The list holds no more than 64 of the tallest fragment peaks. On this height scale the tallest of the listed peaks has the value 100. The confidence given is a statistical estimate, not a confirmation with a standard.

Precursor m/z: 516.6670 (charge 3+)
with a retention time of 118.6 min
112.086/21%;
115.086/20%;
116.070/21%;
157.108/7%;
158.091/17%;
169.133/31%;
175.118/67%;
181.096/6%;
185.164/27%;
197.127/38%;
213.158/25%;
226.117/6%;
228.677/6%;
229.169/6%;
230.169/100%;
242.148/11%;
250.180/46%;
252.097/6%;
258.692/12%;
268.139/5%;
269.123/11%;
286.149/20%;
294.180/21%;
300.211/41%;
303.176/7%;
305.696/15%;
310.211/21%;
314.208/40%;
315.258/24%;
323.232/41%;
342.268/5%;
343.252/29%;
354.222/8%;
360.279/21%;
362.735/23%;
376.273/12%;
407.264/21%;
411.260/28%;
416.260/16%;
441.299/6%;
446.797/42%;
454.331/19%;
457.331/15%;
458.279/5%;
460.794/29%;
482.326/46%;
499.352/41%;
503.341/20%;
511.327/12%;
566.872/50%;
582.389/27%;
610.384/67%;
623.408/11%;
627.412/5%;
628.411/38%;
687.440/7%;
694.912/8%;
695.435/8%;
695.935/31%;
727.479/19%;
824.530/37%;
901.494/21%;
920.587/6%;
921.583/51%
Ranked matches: {"(tmt)-LRQPPVIVLQR": "99%"}
Modified residues: a TMT 6/10/11-plex tag on the N-terminus
Theoretical neutral mass: 1546.9874 Da
Matched intensity: 71%
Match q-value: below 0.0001
Neutral mass: 1546.979 Da
Stretches of unproven order: I7-V8
Peaks accounted for:
R-NH3 immonium	112.086
y1-H2O	157.108
y1-NH3	158.091
int(PV-CO)	169.133
y1	175.118
int(VI-CO)	185.164
int(PV)	197.127
int(VI)	213.158
int(QP)	226.117
cleaved tag	230.169
int(LQ)	242.148
b2²⁺	250.180
y2-NH3	286.149
int(PPV)	294.180
y2	303.176
b3-NH3²⁺	305.696
int(PVI)	310.211
b3²⁺	314.208
a1	315.258
b1	343.252
b4-NH3²⁺	354.222
b4²⁺	362.735
int(PPVI)	407.264
b5²⁺	411.260
y3	416.260
b6²⁺	460.794
b2-NH3	482.326
b2	499.352
b8²⁺	566.872
b3-NH3	610.384
b9²⁺	623.408
b3	627.412
y5	628.411
b10²⁺	687.440
y6	727.479
y7	824.530
b6	920.587
y8	921.583

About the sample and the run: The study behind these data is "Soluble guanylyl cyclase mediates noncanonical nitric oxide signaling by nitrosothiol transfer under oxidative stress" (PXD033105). Organisms in this study: Mus musculus and Rattus norvegicus. Digestion protease: trypsin. MS/MS acquired on Q Exactive HF.